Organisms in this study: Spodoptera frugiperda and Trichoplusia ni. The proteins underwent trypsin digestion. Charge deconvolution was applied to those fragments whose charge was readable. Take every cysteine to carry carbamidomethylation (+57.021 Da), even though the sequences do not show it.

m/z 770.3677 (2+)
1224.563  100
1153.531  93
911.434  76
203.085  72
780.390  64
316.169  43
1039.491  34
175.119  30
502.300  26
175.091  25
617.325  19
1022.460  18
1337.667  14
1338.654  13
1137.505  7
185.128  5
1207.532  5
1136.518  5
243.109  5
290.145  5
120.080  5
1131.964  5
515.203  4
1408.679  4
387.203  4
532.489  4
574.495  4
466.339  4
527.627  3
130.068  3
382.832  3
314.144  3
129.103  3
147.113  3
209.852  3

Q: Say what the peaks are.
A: {"y_1": 175.119, "y_2": 290.145, "y_4": 502.300, "y_5": 617.325, "y_6": 780.390, "y_7": 911.434, "y_8": 1039.491, "y_9": 1153.531, "y_10": 1224.563, "y_11": 1337.667, "y_12": 1408.679, "b_2": 203.085, "b_3": 316.169, "b_4": 387.203, "y_8-NH3": 1022.460, "y_9-NH3": 1136.518, "y_10-NH3": 1207.532, "a_2": 175.091, "internal AL": 185.128, "internal NQ": 243.109, "internal ANQ": 314.144}

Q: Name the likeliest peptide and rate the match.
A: MALANQMYDLVDR (99%)